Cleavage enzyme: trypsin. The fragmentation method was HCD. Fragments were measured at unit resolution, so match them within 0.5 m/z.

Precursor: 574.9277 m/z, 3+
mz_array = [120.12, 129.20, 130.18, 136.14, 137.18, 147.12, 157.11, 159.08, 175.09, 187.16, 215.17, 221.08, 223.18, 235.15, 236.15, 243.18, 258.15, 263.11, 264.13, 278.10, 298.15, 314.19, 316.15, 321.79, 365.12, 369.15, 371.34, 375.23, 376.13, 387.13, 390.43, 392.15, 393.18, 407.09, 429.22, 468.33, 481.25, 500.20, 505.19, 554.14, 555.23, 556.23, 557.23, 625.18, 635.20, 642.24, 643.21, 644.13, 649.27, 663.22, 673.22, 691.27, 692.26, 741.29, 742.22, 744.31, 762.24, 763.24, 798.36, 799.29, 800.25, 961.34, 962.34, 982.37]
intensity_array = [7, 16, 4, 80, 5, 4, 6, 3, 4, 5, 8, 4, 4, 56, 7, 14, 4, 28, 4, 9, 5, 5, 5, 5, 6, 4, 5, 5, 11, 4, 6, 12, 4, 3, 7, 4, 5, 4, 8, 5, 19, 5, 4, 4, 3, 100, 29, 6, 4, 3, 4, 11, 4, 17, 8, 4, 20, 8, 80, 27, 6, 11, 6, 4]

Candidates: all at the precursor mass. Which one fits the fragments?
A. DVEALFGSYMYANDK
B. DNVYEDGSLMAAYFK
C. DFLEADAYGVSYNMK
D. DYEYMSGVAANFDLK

Candidate C, DFLEADAYGVSYNMK.

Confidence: 99%
Fragment ions:
642.24,y5
798.36,y7
136.14,imm(Y)
235.15,a2
643.21,y5 iso1
263.11,b2
799.29,y7 iso1
762.24,b7
555.23,y4
741.29,y6
392.15,y3
961.34,y8
691.27,b6
376.13,b3
278.10,y2
763.24,b7 iso1
742.22,y6 iso1
505.19,b4
120.12,imm(F)
962.34,y8 iso1
481.25,y8 2+
556.23,y4 iso1
673.22,b6-H2O
692.26,b6 iso1
147.12,y1
744.31,b7-H2O
625.18,y5-NH3
982.37,b9
393.18,y3 iso1